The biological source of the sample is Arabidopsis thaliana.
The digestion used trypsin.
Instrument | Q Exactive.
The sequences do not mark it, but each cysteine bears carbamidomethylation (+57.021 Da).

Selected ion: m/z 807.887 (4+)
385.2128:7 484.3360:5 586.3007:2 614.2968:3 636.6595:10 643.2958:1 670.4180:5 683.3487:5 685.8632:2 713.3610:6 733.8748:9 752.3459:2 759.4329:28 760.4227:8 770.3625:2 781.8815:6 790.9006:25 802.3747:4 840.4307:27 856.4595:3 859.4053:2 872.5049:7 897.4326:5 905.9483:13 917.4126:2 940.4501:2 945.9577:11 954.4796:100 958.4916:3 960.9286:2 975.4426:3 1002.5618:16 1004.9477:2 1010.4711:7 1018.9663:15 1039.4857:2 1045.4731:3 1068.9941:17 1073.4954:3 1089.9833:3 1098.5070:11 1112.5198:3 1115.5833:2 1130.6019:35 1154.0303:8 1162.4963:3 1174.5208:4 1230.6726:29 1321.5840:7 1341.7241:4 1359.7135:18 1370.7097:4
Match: IYEAHVGM(+15.99)SSTEPMVNTYANFRDDVLPR
How sure: fairly confident
Matched intensity: 49%; Bond coverage: 9 of 27; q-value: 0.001; Observed mass: 3227.519 Da
Assignments: y11++ = 683.35, y12++ = 733.87, y13++ = 790.90, y14++ = 840.43, y15++ = 905.95, y16++ = 954.48, y16+++ = 636.66, b5 = 614.30, b6 = 713.36, b8 = 917.41, b12 = 1321.58, y13-H2O++ = 781.88, y15-NH3++ = 897.43, y16-NH3++ = 945.96, y17-NH3++ = 1010.47, b9-CH4SO = 940.45, b11-H2O = 1174.52, b18-H2O++ = 1004.95, a5 = 586.30